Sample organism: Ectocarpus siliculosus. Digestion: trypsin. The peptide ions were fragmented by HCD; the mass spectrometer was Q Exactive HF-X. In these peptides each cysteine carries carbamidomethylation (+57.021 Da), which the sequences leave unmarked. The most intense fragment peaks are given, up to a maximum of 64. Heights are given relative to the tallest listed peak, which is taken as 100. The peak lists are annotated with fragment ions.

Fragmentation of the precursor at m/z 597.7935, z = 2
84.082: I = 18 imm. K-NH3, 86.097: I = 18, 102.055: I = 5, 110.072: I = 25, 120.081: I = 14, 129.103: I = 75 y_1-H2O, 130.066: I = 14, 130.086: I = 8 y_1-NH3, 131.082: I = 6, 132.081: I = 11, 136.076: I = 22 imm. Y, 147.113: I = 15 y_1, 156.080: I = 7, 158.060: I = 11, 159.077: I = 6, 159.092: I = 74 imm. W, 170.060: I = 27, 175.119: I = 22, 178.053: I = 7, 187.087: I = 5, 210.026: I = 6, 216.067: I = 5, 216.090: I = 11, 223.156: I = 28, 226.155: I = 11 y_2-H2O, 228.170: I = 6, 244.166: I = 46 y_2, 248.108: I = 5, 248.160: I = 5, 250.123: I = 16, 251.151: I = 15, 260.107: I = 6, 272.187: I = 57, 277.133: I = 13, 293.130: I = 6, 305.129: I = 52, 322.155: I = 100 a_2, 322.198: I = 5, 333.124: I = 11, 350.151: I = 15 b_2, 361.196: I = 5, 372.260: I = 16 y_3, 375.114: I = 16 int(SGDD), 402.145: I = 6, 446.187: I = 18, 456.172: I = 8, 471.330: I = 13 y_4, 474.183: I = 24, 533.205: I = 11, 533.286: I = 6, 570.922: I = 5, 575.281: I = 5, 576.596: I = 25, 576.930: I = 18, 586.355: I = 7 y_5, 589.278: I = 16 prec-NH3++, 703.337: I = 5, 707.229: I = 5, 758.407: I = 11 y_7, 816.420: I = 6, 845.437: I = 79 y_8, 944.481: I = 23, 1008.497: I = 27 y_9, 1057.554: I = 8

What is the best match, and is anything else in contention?
WYSGDDVKPK (99%)

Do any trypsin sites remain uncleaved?
None were missed.